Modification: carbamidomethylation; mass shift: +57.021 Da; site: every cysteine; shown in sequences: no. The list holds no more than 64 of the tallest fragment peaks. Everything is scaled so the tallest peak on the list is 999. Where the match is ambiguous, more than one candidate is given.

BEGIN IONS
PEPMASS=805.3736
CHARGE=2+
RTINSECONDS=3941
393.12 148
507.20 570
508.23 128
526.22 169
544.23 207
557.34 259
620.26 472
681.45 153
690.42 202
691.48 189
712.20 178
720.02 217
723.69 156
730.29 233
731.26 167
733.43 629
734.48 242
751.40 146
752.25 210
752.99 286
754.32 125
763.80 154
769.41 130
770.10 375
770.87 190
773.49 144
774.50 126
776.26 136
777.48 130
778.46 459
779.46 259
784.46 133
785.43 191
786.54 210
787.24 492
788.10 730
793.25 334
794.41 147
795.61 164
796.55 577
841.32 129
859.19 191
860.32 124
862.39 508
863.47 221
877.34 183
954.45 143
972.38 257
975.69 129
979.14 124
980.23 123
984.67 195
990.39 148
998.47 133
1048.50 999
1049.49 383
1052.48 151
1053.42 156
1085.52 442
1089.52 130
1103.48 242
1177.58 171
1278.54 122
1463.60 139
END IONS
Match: ETTTEWELLNDMK
Posterior probability: 0.99
Precursor mass error: -0.9 ppm; Intensity explained: 46%; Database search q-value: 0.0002; Residues whose order the peaks leave open: E1-T2, D11-M12
Peak identities: y3 (393.12), y4 (507.20), y5 (620.26), y6 (733.43), y7 (862.39), y8 (1048.50), y9 (1177.58), y10 (1278.54), y11++ (690.42), b7 (877.34), b8 (990.39), b9 (1103.48), b12 (1463.60), b5-H2O (544.23), b6-H2O (730.29), b8-H2O (972.38), b9-H2O (1085.52), prec-H2O++ (796.55), y4 M+1 (508.23), y6 M+1 (734.48), y7 M+1 (863.47), y8 M+1 (1049.49)

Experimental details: Digestion: trypsin. Fragmentation mode: CID. Low-resolution MS/MS; allow 0.5 m/z on fragment masses.